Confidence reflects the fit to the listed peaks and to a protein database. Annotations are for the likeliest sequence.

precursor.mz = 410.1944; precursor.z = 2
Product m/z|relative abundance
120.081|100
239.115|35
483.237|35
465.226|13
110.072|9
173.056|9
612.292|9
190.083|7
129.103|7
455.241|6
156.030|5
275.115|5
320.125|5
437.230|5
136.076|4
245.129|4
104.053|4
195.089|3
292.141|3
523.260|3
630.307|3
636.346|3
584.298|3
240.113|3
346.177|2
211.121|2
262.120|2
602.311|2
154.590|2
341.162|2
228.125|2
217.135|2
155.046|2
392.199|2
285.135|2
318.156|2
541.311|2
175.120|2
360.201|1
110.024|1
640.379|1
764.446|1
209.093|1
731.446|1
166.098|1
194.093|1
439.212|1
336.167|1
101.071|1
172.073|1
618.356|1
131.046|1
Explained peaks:
m/z 110.072: imm. H
m/z 120.081: imm. F
m/z 172.073: y2-H2O
m/z 173.056: y2-NH3
m/z 190.083: y2
m/z 211.121: a2
m/z 217.135: int PF-CO
m/z 239.115: b2
m/z 245.129: int PF
m/z 262.120: int FN
m/z 318.156: b3-H2O
m/z 320.125: y3-NH3
m/z 336.167: b3
m/z 346.177: int TPF
m/z 392.199: int PFF
m/z 455.241: a4
m/z 465.226: b4-H2O
m/z 483.237: b4
m/z 602.311: a5
m/z 612.292: b5-H2O
m/z 630.307: b5
Sequence: HTPFFNG
Match confidence: 85%
Chemical formula: C39H50N10O10
Intensity explained: 77%
Precursor neutral mass: 818.374 Da
Cleavage: one end was not made by the enzyme

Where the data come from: The biological source of the sample is Desulfofundulus sp. TPOSR. The sample: strain: TPOSR (DSM 110707); genome: GCF_011393055.1; material: cells; treatment: lactate (20 mM) as electron donor; time: mid-exponential phase. Protease: trypsin. Setup: Orbitrap Exploris 480, HCD.